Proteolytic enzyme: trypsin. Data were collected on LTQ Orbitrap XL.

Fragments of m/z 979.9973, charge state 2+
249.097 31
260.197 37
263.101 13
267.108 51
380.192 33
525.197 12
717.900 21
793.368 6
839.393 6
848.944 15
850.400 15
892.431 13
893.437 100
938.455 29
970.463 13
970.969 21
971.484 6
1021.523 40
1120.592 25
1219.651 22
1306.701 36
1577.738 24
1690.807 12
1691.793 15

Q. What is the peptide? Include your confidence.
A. FDFDKSVVKPNSYGDIK
Match confidence: 99%

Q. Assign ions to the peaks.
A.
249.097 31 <unassigned>
260.197 37 <y2>
263.101 13 <b2>
267.108 51 <unassigned>
380.192 33 <unassigned>
525.197 12 <b4>
717.900 21 <y13^2>
793.368 6 <unassigned>
839.393 6 <b7>
848.944 15 <y15^2>
850.400 15 <b15^2>
892.431 13 <unassigned>
893.437 100 <y8>
938.455 29 <b8>
970.463 13 <unassigned>
970.969 21 <unassigned>
971.484 6 <p-NH3^2>
1021.523 40 <y9>
1120.592 25 <y10>
1219.651 22 <y11>
1306.701 36 <y12>
1577.738 24 <unassigned>
1690.807 12 <unassigned>
1691.793 15 <unassigned>

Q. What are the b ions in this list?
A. b2, b4, b7, b8 and b15.

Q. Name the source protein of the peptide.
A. Outer membrane porin F (oprF, Q88L46), residues 238 to 254.

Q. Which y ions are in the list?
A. y2, y8, y9, y10, y11, y12, y13 and y15.